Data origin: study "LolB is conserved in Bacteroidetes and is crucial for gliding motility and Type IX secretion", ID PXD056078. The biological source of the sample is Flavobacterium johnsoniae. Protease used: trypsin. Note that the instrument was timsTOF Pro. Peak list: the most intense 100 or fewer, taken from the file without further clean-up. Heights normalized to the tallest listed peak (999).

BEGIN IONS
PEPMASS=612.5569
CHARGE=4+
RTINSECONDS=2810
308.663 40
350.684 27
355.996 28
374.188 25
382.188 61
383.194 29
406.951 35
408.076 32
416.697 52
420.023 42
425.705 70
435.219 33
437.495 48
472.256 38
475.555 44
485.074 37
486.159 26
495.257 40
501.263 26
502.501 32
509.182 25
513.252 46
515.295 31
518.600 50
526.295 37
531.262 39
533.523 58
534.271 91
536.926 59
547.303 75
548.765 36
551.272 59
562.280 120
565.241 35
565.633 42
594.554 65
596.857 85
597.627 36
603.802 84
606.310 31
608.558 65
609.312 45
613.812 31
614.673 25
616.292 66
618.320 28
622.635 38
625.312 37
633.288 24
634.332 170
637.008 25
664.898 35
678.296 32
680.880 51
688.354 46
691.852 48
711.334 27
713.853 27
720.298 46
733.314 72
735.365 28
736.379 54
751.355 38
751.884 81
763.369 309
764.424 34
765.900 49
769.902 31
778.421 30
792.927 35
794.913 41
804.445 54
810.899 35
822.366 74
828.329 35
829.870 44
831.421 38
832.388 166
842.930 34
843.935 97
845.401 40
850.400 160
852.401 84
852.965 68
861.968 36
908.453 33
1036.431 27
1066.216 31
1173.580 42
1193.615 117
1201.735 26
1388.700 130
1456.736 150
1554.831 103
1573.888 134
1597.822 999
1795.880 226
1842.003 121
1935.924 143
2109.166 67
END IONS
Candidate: LRGGYSESPLGTPALALVDTYTK with a calcium ion in place of two protons (+37.947 Da); the site is not settled
Certainty: 0.40
Precursor neutral mass: 2446.198 Da
Labelled peaks: 308.66 [b6-18(2+)] | 382.19 [b7(2+)] | 416.70 [b8-18(2+)] | 425.71 [b8(2+)] | 531.26 [y9(2+)] | 547.30 [b5] | 606.31 [y11-18(2+)] | 634.33 [b6] | 763.37 [b7] | 832.39 [b8-18] | 842.93 [y16(2+)] | 850.40 [b8] | 1597.82 [y15] | 1795.88 [y17-18] | 1935.92 [b19]